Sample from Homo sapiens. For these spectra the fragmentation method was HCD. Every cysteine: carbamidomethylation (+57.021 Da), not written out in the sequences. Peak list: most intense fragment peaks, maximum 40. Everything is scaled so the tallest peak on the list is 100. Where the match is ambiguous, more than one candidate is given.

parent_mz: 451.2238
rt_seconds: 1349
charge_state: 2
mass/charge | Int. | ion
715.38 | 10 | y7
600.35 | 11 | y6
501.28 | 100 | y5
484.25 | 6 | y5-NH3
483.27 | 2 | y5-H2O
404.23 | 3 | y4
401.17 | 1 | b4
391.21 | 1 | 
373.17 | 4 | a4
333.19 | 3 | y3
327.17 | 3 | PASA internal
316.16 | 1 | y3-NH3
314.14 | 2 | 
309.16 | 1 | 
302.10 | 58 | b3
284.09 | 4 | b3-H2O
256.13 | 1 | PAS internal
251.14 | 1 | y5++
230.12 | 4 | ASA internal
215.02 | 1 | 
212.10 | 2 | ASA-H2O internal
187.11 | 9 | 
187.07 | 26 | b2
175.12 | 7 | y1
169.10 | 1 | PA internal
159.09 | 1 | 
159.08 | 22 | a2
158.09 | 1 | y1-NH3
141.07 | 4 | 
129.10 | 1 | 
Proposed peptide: DADVPASAR (prob. 99%)
Modifications: none
Mass error: +3.3 ppm
Intensity explained: 93%
Neutral mass: 900.433 Da